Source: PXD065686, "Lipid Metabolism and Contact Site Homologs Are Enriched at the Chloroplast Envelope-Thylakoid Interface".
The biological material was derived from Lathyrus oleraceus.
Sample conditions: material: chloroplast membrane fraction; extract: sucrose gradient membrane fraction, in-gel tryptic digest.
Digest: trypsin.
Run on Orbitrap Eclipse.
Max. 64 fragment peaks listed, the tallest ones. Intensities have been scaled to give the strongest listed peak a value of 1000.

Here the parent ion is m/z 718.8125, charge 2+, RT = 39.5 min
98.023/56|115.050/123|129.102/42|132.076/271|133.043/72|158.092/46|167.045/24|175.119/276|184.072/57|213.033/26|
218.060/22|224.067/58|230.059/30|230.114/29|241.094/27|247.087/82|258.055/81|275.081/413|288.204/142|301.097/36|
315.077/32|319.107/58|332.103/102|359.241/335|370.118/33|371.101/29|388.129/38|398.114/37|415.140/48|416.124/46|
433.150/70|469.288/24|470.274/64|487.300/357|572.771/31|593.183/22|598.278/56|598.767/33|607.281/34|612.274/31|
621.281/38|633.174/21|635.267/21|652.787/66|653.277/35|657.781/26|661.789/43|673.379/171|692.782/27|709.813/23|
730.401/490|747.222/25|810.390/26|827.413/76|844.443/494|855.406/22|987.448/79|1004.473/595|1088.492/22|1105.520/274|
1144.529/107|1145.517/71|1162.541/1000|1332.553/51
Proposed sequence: NC[Carbamidomethyl]GTC[Carbamidomethyl]NGWQALR, probability 0.99
Chemical formula: C57H89N21O19S2 | Calculated mass: 1435.6085 Da | Mass error: +1.4 ppm | Cleavages seen: 11 of 11 | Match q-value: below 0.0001 | Protein match: AtTam37 zinc finger domain-containing protein (KIW84_056790, A0A9D4WZA6) | Protein positions: 98-109 | Precursor neutral mass: 1435.610 Da | Order not shown by the fragments: none
Annotation:
98.023/56 (n/a)|115.050/123 (n/a)|129.102/42 (n/a)|132.076/271 (n/a)|133.043/72 (Imm-C(cam))|158.092/46 (y1-NH3)|167.045/24 (n/a)|175.119/276 (y1)|184.072/57 (n/a)|213.033/26 (n/a)|
218.060/22 (int C[Carbamidomethyl]G)|224.067/58 (n/a)|230.059/30 (n/a)|230.114/29 (n/a)|241.094/27 (n/a)|247.087/82 (a2)|258.055/81 (b2-NH3)|275.081/413 (b2)|288.204/142 (y2)|301.097/36 (int C[Carbamidomethyl]GT-H2O)|
315.077/32 (b3-NH3)|319.107/58 (int C[Carbamidomethyl]GT)|332.103/102 (b3)|359.241/335 (y3)|370.118/33 (n/a)|371.101/29 (n/a)|388.129/38 (n/a)|398.114/37 (n/a)|415.140/48 (b4-H2O)|416.124/46 (b4-NH3)|
433.150/70 (b4)|469.288/24 (y4-H2O)|470.274/64 (y4-NH3)|487.300/357 (y4)|572.771/31 (y10-H2O²⁺)|593.183/22 (b5)|598.278/56 (n/a)|598.767/33 (n/a)|607.281/34 (n/a)|612.274/31 (n/a)|
621.281/38 (n/a)|633.174/21 (n/a)|635.267/21 (n/a)|652.787/66 (y11-H2O²⁺)|653.277/35 (y11-NH3²⁺)|657.781/26 (n/a)|661.789/43 (y11²⁺)|673.379/171 (y5)|692.782/27 (n/a)|709.813/23 (prec-H2O²⁺)|
730.401/490 (y6)|747.222/25 (b7-NH3)|810.390/26 (n/a)|827.413/76 (y7-NH3)|844.443/494 (y7)|855.406/22 (n/a)|987.448/79 (y8-NH3)|1004.473/595 (y8)|1088.492/22 (y9-NH3)|1105.520/274 (y9)|
1144.529/107 (y10-H2O)|1145.517/71 (y10-NH3)|1162.541/1000 (y10)|1332.553/51 (n/a)